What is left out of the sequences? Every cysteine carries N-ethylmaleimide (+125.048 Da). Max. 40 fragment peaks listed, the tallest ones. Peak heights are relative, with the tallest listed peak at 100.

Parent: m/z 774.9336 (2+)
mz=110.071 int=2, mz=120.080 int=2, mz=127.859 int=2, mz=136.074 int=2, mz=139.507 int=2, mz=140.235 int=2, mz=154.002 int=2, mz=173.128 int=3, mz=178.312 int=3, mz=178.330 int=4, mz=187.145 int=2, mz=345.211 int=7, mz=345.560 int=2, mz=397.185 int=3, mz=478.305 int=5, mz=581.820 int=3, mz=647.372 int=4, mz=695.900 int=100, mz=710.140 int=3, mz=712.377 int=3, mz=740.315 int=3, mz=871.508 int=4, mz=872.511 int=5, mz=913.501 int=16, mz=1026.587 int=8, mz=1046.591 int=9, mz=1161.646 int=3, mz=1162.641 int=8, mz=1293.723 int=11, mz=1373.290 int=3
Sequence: SAPPAVLPSGVIDPTK (strong, 90%)
Mods: none
Chemical formula: C70H117N17O22
Calculated mass: 1547.8559 Da
Precursor error: -2.1 ppm
Explained intensity: 68%
Cleavages seen: 5 of 15
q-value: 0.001
Precursor neutral mass: 1547.853 Da
Peak assignments:
345.211: y3
478.305: internal-PPAVL
647.372: y13(2+)
695.900: y14(2+)
712.377: y7-NH3
913.501: y9
1026.587: y10
1293.723: y13

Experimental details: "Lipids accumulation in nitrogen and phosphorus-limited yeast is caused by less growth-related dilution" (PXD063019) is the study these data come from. Organisms in this study: Yarrowia lipolytica and Rhodotorula toruloides. Conditions of this sample: strain: IFO0880; material: cells; method: label-free data-dependent acquisition, Orbitrap Fusion Lumos. The proteins were cleaved with trypsin. The spectra were recorded with HCD fragmentation.